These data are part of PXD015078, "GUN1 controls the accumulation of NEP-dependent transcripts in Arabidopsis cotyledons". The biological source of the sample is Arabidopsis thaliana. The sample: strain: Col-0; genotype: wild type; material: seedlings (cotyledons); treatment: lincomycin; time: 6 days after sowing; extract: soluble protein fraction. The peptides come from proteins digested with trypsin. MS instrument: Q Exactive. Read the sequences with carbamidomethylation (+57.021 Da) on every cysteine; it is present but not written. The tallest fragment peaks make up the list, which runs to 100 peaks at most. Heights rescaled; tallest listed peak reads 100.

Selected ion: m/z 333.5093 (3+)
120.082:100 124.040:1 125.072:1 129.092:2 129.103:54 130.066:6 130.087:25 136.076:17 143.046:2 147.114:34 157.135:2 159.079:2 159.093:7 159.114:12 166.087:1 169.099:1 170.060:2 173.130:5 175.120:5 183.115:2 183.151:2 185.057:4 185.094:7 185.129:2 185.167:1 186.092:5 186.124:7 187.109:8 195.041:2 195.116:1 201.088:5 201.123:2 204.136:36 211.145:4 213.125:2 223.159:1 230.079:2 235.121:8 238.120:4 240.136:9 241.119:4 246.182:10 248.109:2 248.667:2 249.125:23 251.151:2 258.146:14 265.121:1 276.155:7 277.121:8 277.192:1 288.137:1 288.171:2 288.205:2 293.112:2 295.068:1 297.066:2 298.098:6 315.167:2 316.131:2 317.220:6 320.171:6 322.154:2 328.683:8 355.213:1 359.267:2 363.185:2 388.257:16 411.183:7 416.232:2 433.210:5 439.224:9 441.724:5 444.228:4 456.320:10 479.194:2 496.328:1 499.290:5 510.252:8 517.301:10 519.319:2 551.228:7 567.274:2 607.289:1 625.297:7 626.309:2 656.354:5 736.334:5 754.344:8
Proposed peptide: DNICHIVK, probable, 90%
Modified residues: only the fixed ones; Elemental formula: C42H71N13O13S; Precursor mass error: +4.6 ppm; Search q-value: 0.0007
Annotated peaks: 129.103: y1-H2O+, 130.087: y1-NH3+, 147.114: y1+, 230.079: b2+, 246.182: y2+, 248.667: y4++, 315.167: a3+, 320.171: y5-NH3++, 328.683: y5++, 359.267: y3+, 496.328: y4+, 656.354: y5+